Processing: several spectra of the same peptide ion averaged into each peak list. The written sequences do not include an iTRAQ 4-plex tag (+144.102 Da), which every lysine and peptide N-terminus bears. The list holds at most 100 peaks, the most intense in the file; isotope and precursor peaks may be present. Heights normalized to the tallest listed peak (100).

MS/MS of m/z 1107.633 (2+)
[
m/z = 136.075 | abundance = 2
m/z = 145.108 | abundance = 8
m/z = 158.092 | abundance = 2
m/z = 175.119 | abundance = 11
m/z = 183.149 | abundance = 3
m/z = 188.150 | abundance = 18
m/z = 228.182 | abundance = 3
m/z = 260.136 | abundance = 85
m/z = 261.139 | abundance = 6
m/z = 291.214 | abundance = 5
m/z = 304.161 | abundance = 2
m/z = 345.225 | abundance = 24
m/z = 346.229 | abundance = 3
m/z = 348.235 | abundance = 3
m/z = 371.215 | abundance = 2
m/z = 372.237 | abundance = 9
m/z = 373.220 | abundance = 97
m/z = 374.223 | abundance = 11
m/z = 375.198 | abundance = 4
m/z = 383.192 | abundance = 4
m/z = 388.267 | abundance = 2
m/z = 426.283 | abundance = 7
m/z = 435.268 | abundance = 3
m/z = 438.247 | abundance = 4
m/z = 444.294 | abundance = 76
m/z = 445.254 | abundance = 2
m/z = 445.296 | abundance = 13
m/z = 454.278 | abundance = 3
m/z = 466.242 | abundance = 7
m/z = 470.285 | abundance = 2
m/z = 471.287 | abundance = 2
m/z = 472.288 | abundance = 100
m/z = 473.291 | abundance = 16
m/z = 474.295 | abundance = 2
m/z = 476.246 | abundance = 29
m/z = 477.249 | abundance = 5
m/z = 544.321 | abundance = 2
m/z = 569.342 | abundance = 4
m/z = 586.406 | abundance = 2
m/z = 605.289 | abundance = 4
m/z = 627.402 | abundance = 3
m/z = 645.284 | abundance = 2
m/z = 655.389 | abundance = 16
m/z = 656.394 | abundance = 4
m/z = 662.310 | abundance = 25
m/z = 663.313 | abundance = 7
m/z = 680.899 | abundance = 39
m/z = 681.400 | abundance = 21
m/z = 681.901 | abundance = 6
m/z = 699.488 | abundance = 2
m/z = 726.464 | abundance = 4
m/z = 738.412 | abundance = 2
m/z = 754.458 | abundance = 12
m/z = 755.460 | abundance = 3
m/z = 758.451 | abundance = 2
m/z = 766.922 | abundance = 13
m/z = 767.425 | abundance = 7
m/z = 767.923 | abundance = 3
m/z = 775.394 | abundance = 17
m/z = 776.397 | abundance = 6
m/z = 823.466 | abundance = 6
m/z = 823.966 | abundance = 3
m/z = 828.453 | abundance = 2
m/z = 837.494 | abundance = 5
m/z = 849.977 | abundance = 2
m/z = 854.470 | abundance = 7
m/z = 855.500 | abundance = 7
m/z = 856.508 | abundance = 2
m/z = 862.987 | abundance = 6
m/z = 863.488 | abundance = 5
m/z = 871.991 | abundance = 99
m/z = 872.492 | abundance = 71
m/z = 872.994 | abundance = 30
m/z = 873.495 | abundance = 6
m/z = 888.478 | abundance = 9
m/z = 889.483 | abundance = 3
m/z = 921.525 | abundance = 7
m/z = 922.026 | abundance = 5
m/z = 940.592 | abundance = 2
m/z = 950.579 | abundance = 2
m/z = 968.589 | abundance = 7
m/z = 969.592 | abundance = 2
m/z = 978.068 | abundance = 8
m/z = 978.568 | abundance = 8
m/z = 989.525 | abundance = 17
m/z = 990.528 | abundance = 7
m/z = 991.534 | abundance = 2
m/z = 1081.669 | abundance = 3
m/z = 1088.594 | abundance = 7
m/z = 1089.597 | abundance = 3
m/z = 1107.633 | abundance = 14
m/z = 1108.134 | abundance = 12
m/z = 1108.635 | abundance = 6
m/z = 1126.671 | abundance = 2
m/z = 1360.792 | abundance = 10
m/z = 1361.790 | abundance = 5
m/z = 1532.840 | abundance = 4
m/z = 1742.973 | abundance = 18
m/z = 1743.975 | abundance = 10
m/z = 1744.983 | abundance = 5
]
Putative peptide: DLVPLGDKVTILGETAER - very strong, 99%
Calculated monoisotopic mass: 2213.2511 Da
Intensity explained: 90%
Bonds covered: 17 of 17
Stretches of unproven order: none
Fragment ions:
y1 175.119
y2 304.161
y3 375.198
y4 476.246
y5 605.289
y6 662.310
y7 775.394
y8 888.478
y9 989.525
y10 1088.594
y11 1360.792
y11^2 680.899
y12^2 738.412
y13 1532.840
y13^2 766.922
y14^2 823.466
y15 1742.973
y15^2 871.991
y16^2 921.525
y17^2 978.068
b1 260.136
b2 373.220
b3 472.288
b4 569.342
b7 854.470
b8 1126.671
y1-NH3 158.092
y6-NH3 645.284
y15-H2O^2 862.987
b3-H2O 454.278
b10-NH3^2 655.389
a2 345.225
a3 444.294
precursor^2 1107.633
internal-PLGD 383.192
internal-GDK 445.254
internal-GDKV 544.321
internal-KVTI 586.406
internal-PLGDKV 754.458
whole tag 145.108
b1 13C 261.139
a2 13C 346.229
b2 13C 374.223
a3 13C 445.296
b3 13C 473.291
b3 13C2 474.295
y4 13C 477.249
y6 13C 663.313
y11^2 13C 681.400
y11^2 13C2 681.901
internal-PLGDKV 13C 755.460
y13^2 13C 767.425
y13^2 13C2 767.923
y7 13C 776.397
y14^2 13C 823.966
y15-H2O^2 13C 863.488
y15^2 13C 872.492
y15^2 13C2 872.994
y15^2 13C3 873.495
y8 13C 889.483
y16^2 13C 922.026
y17^2 13C 978.568
y9 13C 990.528
y9 13C2 991.534
y10 13C 1089.597
precursor^2 13C 1108.134
precursor^2 13C2 1108.635
y11 13C 1361.790
y15 13C 1743.975
y15 13C2 1744.983

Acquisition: The sample was obtained from Plasmodium falciparum. Frag. method: HCD.